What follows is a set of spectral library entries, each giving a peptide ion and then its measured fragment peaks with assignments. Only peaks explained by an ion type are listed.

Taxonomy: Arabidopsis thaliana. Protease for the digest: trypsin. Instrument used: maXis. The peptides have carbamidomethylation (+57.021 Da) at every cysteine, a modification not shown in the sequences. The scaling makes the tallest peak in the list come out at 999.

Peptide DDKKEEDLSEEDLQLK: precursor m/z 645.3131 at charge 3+
[217.084,90] = int SE
[245.076,61] = int ED
[260.195,144] = y(2)
[346.125,137] = int SEE
[373.171,110] = b(6)(2+)
[388.255,118] = y(3)
[421.678,64] = b(7)-H2O(2+)
[430.685,328] = b(7)(2+)
[472.238,68] = y(8)-H2O(2+)
[478.225,69] = b(8)-H2O(2+)
[481.244,87] = y(8)(2+)
[487.227,334] = b(8)(2+)
[501.338,331] = y(4)
[530.744,177] = b(9)(2+)
[595.264,129] = b(10)(2+)
[598.287,59] = b(5)-H2O
[616.364,358] = y(5)
[717.301,166] = b(12)(2+)
[727.398,113] = y(6)-H2O
[745.335,185] = b(6)
[745.407,756] = y(6)
[837.874,90] = b(14)(2+)
[842.349,140] = b(7)-H2O
[856.436,162] = y(7)-H2O
[860.362,277] = b(7)
[874.450,598] = y(7)
[943.468,88] = y(8)-H2O
[945.453,64] = a(8)
[955.440,123] = b(8)-H2O
[961.481,999] = y(8)
[973.440,208] = b(8)
[1074.566,76] = y(9)
Assignment confidence: 99%